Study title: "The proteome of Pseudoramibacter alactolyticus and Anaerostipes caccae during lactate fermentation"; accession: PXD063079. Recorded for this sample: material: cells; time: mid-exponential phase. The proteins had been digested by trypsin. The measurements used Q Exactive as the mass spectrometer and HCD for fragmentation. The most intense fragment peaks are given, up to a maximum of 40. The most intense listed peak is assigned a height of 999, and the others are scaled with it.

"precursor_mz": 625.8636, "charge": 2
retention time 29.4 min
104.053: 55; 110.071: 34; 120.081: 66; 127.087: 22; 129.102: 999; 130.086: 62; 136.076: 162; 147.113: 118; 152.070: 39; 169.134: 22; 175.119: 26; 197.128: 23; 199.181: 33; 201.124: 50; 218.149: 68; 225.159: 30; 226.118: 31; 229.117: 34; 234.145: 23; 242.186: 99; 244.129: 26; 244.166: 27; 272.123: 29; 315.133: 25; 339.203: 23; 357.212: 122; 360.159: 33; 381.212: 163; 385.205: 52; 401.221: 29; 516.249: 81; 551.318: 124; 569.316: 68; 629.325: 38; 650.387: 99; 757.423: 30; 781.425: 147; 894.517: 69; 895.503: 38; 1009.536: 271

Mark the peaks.
104.053 → immonium M
129.102 → y1-H2O
130.086 → y1-NH3
136.076 → immonium Y
147.113 → y1
201.124 → y2-NH3
218.149 → y2
225.159 → b2-NH3
229.117 → DI internal
242.186 → b2
244.129 → KD internal
339.203 → b3-H2O
357.212 → b3
360.159 → DIM internal
381.212 → y3
401.221 → IMVG internal
551.318 → y5
569.316 → y10^2+
650.387 → y6
757.423 → b7
781.425 → y7
894.517 → y8
1009.536 → y9

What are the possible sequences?
LKDIMVGIYAK (prob. 0.99)

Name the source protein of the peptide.
Glutamate dehydrogenase (HMP0721_0785, E6MFM4, Pseudoramibacter alactolyticus), residues 398 to 408.